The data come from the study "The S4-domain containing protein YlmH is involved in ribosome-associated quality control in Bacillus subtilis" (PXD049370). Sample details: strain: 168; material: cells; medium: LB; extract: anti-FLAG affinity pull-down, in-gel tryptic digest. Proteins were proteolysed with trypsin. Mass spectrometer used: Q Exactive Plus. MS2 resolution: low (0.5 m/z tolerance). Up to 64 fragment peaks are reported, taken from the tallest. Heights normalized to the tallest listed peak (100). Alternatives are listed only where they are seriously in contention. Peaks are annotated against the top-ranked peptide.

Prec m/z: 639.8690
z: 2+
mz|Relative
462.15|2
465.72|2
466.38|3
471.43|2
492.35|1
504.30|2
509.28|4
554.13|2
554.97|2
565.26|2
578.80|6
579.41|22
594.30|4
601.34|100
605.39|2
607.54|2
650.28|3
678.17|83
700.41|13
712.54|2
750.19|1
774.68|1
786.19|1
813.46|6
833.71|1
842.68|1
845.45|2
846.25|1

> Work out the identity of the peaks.
y5 (601.34), y6 +V (700.41), y7 +L (813.46), b4 (466.38), b5 +L (579.41)

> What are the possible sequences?
[Gln->pyro-Glu]-QLLQLVPEDLK [0.99]

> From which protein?
DNA topoisomerase 3 (topB, P96583), residues 546 to 556.

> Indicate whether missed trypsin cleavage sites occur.
Missed sites: 0.

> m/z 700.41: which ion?
The annotation at m/z 700.41 is y6, which stands for the last 6 residues (VPEDLK), charge 1+.